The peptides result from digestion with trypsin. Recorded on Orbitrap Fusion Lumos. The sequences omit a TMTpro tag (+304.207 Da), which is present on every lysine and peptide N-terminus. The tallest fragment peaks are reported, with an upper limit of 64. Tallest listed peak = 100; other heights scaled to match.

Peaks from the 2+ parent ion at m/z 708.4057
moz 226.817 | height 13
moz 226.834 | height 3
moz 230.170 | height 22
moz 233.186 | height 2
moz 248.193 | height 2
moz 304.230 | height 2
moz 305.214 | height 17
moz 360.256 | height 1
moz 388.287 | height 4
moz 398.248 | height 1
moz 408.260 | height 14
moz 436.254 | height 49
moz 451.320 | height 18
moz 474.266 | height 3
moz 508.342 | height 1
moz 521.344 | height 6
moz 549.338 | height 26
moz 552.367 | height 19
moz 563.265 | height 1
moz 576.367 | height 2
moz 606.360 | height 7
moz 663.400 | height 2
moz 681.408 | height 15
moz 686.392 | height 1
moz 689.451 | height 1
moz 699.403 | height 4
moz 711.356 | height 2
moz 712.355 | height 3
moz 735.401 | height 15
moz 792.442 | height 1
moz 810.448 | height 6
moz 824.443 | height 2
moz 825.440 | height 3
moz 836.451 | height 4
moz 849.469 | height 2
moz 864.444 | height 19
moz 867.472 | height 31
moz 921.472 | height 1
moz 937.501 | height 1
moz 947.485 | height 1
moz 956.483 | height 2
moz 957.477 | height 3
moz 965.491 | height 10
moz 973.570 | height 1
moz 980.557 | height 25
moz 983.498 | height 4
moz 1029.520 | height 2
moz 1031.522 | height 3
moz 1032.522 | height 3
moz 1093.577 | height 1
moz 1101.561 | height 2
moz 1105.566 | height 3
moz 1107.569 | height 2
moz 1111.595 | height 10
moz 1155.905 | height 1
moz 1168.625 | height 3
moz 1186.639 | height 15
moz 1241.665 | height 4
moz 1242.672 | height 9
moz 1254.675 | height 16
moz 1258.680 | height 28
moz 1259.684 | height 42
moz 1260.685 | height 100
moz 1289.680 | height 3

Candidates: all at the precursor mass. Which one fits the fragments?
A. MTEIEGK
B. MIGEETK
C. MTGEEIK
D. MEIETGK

Pick B, MIGEETK. Matched b and y ions by option: 5 for A, 12 for B, 4 for C and 5 for D.

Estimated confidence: 99%
Fragment ions: 451.32 y1; 552.37 y2; 681.41 y3; 810.45 y4; 867.47 y5; 980.56 y6; 436.25 b1; 549.34 b2; 606.36 b3; 735.40 b4; 864.44 b5; 965.49 b6; 663.40 y3-H2O; 792.44 y4-H2O; 849.47 y5-H2O; 947.49 b6-H2O; 408.26 a1; 521.34 a2; 836.45 a5; 937.50 a6; 699.40 parent-H2O(2+); 305.21 intact tag